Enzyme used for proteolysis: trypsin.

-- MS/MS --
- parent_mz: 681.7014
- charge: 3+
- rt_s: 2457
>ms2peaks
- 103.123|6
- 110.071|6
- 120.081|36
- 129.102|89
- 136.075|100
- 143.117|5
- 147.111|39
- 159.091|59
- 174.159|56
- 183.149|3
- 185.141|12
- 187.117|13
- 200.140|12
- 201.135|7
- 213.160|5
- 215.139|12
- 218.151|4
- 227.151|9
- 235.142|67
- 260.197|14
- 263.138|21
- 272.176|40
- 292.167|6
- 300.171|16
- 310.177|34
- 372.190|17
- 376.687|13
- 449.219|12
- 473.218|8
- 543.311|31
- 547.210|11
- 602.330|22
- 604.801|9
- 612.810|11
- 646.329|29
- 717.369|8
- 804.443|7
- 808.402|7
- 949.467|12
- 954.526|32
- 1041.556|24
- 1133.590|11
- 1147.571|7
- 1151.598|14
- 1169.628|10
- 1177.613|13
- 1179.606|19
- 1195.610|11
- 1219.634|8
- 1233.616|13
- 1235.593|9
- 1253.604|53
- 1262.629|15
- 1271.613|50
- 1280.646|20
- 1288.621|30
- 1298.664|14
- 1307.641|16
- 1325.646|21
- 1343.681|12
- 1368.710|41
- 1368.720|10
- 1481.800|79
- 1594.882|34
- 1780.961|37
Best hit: YVWILAQQSPDKAPGEIK
Match probability: 0.99
Modified residues: none
Formula: C95H147N23O27
Calculated monoisotopic mass: 2042.0837 Da
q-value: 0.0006
Measured neutral mass: 2042.082 Da
Peak labels: 136.075 [imm(Y)], 129.102 [y1-18], 1481.800 [y14], 235.142 [a2], 159.091 [imm(W)], 1368.710 [y13], 272.176 [WI-28 internal], 147.111 [y1], 1780.961 [y16], 1594.882 [y15], 954.526 [y9], 543.311 [y5], 1041.556 [y10], 263.138 [b2], 1280.646 [y12-17], 300.171 [WI internal], 1151.598 [y11-18], 260.197 [y2], 200.140 [KA internal], 449.219 [b3], 1169.628 [y11]